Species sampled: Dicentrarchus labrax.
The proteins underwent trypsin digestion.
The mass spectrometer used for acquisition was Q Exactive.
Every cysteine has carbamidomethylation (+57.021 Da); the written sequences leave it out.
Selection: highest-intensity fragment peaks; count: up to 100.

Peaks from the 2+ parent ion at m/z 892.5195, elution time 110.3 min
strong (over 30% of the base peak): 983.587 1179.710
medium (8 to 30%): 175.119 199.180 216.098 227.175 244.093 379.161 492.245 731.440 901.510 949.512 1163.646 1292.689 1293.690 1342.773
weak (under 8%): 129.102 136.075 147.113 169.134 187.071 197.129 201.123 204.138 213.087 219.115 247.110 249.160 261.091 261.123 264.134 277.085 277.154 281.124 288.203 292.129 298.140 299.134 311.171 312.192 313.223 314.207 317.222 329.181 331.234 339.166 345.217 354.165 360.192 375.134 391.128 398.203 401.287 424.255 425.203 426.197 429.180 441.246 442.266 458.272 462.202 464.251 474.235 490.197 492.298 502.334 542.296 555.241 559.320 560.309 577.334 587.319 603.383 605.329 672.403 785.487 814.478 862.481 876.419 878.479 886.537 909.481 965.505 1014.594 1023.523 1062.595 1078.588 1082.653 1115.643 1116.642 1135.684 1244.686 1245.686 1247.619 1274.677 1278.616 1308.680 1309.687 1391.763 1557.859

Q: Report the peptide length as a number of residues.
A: A total of 16 residues.

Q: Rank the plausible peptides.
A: ILSQYPVPTIITPSVR
P(correct): 99%
Not ruled out: none found

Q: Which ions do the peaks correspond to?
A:
m/z 136.08: imm(Y)
m/z 169.13: internal PV-28
m/z 175.12: y1
m/z 197.13: internal PV
m/z 199.18: a2
m/z 201.12: internal LS
m/z 216.10: internal SQ
m/z 227.18: b2
m/z 261.12: internal YP
m/z 264.13: internal QY-28
m/z 292.13: internal QY
m/z 311.17: internal LSQ-18
m/z 312.19: internal PTI
m/z 314.21: b3
m/z 329.18: internal LSQ
m/z 360.19: internal YPV
m/z 379.16: internal SQY
m/z 424.26: b4-18
m/z 441.25: y4-17
m/z 442.27: b4
m/z 458.27: y4
m/z 492.25: internal LSQY
m/z 492.30: y9^2
m/z 542.30: y5-17
m/z 559.32: y5
m/z 577.33: a5
m/z 587.32: b5-18
m/z 605.33: b5
m/z 672.40: y6
m/z 785.49: y7
m/z 886.54: y8
m/z 983.59: y9
m/z 1082.65: y10
m/z 1179.71: y11
m/z 1342.77: y12
m/z 1557.86: y14

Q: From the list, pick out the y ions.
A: y1, y4, y5, y6, y7, y8, y9, y10, y11, y12 and y14.

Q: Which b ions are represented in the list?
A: b2, b3, b4 and b5.

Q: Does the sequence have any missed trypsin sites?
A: No missed sites.

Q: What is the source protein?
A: EGF-like domain-containing protein (LOC127374539, A0A8C4H5Z3), residues 505 to 520.